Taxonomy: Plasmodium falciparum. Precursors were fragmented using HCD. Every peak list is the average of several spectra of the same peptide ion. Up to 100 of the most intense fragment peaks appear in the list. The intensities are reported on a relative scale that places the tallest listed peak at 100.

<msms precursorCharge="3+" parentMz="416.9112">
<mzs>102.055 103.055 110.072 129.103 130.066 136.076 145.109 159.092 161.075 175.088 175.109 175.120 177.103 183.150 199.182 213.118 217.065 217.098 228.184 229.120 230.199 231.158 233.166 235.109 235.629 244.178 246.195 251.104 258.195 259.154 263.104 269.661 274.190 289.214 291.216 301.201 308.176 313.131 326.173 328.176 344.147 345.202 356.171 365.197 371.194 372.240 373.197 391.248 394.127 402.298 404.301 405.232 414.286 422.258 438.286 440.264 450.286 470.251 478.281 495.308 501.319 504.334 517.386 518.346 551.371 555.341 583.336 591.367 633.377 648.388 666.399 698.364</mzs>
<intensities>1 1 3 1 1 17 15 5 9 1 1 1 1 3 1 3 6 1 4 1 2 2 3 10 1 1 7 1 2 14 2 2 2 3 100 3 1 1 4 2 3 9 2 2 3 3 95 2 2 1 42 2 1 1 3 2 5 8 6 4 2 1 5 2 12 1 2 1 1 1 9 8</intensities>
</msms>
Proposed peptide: [+144.1021]-NNPLDFLK[+144.1021]
ID confidence: very high
Modifications: an iTRAQ 4-plex tag on the N-terminus and an iTRAQ 4-plex tag on K8 | Intensity explained: 70% | Backbone bonds with an ion: 7 of 7 | Residues whose order the peaks leave open: none
Marked peaks: y1 at 291.216, y2 at 404.301, y3 at 551.371, y4 at 666.399, b1 at 259.154, b2 at 373.197, b3 at 470.251, b4 at 583.336, b5 at 698.364, y1-NH3 at 274.190, y4-H2O at 648.388, b2-NH3 at 356.171, a1 at 231.158, a2 at 345.202, a4 at 555.341, int LD at 229.120, int DF-CO at 235.109, int DF at 263.104, int PLD at 326.173, cleaved tag at 145.109